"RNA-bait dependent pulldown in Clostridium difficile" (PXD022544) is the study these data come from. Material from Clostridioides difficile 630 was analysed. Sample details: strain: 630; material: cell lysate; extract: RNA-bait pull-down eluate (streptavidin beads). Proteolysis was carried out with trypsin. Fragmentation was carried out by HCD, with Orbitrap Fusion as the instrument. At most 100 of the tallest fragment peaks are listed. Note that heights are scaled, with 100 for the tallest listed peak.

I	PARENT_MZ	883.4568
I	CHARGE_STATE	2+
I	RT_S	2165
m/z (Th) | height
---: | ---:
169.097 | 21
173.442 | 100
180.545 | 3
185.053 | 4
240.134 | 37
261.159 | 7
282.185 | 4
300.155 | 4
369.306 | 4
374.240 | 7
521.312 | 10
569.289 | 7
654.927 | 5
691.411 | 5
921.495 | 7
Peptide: [+26.0157]-AAALDTFETEGLFLNK, 90%
PTMs: an acetaldehyde adduct on the N-terminus; Calculated mass: 1764.8934 Da; Cleavages seen: 8 of 15; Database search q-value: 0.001
Ions assigned:
b2: 169.10
b3: 240.13
y2: 261.16
internal ALD: 300.16
y3: 374.24
y4: 521.31
b6: 569.29
y6: 691.41
y8: 921.50